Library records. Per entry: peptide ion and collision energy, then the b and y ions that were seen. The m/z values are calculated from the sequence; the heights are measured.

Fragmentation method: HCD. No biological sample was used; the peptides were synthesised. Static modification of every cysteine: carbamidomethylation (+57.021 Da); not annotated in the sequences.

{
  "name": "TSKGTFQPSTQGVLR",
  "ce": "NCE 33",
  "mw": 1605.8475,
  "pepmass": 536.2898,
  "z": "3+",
  "m_z": [175.119,189.087,286.679,288.203,311.663,317.182,337.203,374.203,375.693,387.271,424.219,429.246,444.293,475.251,493.275,518.259,572.352,582.288,610.799,622.320,660.333,673.399,709.891,750.378,753.407,760.431,857.484,934.463,1035.510,1290.680],
  "ab": [12,5,1,6,4,2,2,2,8,3,1,31,41,11,1,1,29,1,1,23,1,47,1,22,1,32,100,1,1,1],
  "ion": ["y1","b2","y5++","y2","b6++","b3","y6++","b4","b7++","y3","b8++","y8++","y4","b5","y9++","b10++","y5","b11++","b12++","b6","b13++","y6","y13++","b7","y14++","y7","y8","b9","b10","y12"]
}

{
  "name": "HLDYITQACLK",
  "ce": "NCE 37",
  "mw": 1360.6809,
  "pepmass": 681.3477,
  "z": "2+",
  "m_z": [147.113,251.150,260.197,321.666,366.177,372.190,420.228,436.219,471.738,491.265,529.241,619.323,642.325,720.371,743.372,833.455,871.431,942.468,996.518,1102.499,1111.545,1224.629],
  "ab": [23,100,20,2,27,4,44,2,2,35,32,11,28,33,8,10,9,12,11,3,27,11],
  "ion": ["y1","b2","y2","b5++","b3","b6++","y3","b7++","b8++","y4","b4","y5","b5","y6","b6","y7","b7","b8","y8","b9","y9","y10"]
}

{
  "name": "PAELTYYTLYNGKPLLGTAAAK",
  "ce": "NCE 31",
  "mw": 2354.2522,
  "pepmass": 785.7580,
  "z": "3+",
  "m_z": [147.113,169.097,218.150,289.187,298.140,360.224,411.224,421.261,512.271,631.377,652.372,675.335,708.914,759.438,838.398,840.970,841.514,919.490,973.025,1026.631,1129.607,1140.674,1303.737],
  "ab": [18,62,10,8,86,7,26,6,14,10,7,11,4,10,10,11,100,5,14,15,6,14,12],
  "ion": ["y1","b2","y2","y3","b3","y4","b4","y9++","b5","y7","y13++","b6","y14++","y15++","b7","y16++","y9","b16++","y18++","y11","y21++","y12","y13"]
}

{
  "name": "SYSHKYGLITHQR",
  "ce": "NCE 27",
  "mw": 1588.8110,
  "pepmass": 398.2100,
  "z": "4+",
  "m_z": [175.119,220.622,251.103,271.146,303.178,327.688,372.549,384.230,412.741,418.235,429.888,440.236,447.246,468.732,494.272,501.600,525.274,541.284,558.320,603.289,626.849,654.368,670.365,767.452,824.474,987.537],
  "ab": [10,10,10,14,18,10,4,4,12,25,2,33,100,1,20,28,3,55,36,1,5,15,3,1,6,4],
  "ion": ["y1","y3++","b2","y4++","y2","y5++","y9+++","y6++","y7++","y10+++","b11+++","y3","y11+++","b8++","y8++","y12+++","b9++","y4","y9++","b5","y10++","y5","y11++","y6","y7","y8"]
}